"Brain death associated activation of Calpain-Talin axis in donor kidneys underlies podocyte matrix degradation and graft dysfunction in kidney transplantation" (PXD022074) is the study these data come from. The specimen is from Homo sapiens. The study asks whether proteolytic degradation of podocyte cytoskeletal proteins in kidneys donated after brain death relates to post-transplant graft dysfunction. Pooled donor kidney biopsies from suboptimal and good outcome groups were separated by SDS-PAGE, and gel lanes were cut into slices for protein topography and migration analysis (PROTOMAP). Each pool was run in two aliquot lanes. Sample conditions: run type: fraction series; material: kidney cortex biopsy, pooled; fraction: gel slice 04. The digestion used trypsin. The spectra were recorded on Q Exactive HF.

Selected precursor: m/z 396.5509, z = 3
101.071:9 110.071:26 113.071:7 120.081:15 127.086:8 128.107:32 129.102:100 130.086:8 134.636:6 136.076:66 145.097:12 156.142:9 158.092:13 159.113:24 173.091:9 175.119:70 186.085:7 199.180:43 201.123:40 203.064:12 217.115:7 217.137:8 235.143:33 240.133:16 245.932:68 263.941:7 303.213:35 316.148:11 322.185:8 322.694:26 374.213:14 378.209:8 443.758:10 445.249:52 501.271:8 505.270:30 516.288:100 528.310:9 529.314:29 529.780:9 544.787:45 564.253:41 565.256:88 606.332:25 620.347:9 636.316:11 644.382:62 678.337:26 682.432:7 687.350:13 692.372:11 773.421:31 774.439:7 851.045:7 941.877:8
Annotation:
| m/z | ion |
|---|---|
| 175.119 | y1 +R |
| 374.213 | y3 +AQ |
| 445.249 | y4 +A |
| 516.288 | y5 +A |
| 644.382 | y6 +K |
| 322.694 | y6^2 |
| 773.421 | y7 +E |
| 443.758 | y8^2 +L |
| 501.271 | y9^2 +D |
| 544.787 | y10^2 +S |
| 158.092 | y1-17 |
| 378.209 | y7-18^2 |
| 159.113 | a2 |
| 316.148 | SDL internal |
| 101.071 | Imm-Q |
Candidates, best first:
1. VSDLEKAAAQR - secure, 99%
Molecular formula: C49H86N16O18
Theoretical neutral mass: 1186.6306 Da
Matched intensity: 35%
Backbone bonds with an ion: 9 of 10
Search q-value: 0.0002
Protein match: Spectrin alpha chain, non-erythrocytic 1 (SPTAN1, Q13813)
Protein positions: 1958-1968
Protein's organism: Homo sapiens
Neutral mass: 1186.631 Da
Order not fixed by the main ion series: A9-Q10